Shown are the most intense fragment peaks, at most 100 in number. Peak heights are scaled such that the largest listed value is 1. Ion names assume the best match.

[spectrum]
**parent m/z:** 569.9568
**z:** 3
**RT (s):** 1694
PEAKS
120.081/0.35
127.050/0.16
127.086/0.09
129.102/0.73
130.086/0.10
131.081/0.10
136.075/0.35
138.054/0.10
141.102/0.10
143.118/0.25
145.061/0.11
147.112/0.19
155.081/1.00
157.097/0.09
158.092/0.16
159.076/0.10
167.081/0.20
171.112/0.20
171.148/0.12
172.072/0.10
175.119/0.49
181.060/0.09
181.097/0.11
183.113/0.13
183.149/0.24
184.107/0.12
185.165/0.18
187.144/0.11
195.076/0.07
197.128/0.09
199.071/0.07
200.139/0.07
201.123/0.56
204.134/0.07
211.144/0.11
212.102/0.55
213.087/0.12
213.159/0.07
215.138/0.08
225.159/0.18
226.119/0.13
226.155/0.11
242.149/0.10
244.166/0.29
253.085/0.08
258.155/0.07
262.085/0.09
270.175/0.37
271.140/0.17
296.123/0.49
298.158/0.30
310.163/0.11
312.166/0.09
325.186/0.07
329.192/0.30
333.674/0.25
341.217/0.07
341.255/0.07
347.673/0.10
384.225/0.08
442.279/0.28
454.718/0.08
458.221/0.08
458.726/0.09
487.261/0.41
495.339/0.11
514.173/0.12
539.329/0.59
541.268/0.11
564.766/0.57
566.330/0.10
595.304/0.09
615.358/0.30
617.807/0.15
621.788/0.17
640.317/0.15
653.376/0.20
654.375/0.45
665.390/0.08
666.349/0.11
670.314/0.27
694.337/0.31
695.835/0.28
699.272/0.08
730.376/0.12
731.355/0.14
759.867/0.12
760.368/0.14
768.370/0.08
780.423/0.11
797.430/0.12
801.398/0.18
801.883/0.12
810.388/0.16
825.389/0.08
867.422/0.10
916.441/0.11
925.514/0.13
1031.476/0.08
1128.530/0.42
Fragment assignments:
a(2)	143.118
y(1)-NH3	158.092
b(2)	171.112
y(1)	175.119
PGG internal	212.102
y(2)-H2O	258.155
y(9)(2+)	458.726
y(5)	487.261
y(11)(2+)	564.766
y(6)	615.358
y(12)(2+)	621.788
y(13)(2+)	670.314
y(7)	730.376
y(9)	916.441
y(10)	1031.476
y(11)	1128.530
ID: LGVVPNPDDADKPGGTR - strong, 90%
Modifications: none
Precursor error: -6.0 ppm
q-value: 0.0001
From protein: NAD-dependent epimerase/dehydratase domain-containing protein (PTTT1_LOCUS7589, A0A8J9X3M8)
Protein's organism: Phaeodactylum tricornutum
Neutral mass: 1706.849 Da

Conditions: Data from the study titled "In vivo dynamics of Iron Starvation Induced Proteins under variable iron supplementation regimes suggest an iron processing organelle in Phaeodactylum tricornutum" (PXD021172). Organism(s): Phaeodactylum tricornutum. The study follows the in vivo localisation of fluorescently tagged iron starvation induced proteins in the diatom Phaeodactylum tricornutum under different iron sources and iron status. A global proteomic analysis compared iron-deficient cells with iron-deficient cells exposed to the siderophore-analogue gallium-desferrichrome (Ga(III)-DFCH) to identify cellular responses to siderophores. Recorded for this sample: material: cells. Proteolysis was carried out with trypsin. Mass spectrometer: Q Exactive Plus.